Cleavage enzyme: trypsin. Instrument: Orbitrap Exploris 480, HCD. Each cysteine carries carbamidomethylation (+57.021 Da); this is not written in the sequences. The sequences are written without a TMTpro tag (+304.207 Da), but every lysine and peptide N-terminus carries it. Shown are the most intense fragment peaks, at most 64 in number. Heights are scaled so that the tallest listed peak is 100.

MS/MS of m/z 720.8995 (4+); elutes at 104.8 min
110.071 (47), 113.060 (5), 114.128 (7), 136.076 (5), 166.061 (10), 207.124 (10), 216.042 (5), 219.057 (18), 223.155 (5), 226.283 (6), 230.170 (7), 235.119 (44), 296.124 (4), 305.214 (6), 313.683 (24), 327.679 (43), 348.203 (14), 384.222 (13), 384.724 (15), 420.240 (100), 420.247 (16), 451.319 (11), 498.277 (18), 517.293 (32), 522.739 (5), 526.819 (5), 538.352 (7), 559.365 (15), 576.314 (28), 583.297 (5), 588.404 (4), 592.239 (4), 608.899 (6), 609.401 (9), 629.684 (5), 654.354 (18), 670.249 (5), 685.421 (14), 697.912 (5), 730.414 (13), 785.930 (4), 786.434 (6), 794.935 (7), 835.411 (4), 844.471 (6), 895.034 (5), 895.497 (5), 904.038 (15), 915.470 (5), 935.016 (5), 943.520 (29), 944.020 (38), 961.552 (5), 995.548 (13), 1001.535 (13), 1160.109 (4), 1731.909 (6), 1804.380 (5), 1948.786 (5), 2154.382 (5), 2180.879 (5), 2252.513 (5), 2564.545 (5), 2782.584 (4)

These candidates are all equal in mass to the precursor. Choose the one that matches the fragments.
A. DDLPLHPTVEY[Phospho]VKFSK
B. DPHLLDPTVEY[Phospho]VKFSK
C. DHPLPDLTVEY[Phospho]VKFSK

B

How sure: 0.99
Explained peaks: y1 451.32; y2 538.35; y3 685.42; y4^2 559.37; y5^2 608.90; y6^2 730.41; y7^2 794.94; y8^2 844.47; y10^2 943.52; b1 420.24; b2 517.29; b3 654.35; b3^2 327.68; b4^2 384.22; b6 995.55; b6^2 498.28; y7-H2O^2 785.93; internal PH-CO 207.12; internal PH 235.12; internal PHL 348.20; internal PHLLD 576.31; internal PTVEY[Phospho] 670.25; Imm-H 110.07; Imm-Y 136.08; Imm-Y(ph) 216.04; tag ion 305.21; y5^2 13C 609.40; y7-H2O^2 13C 786.43; y10^2 13C 944.02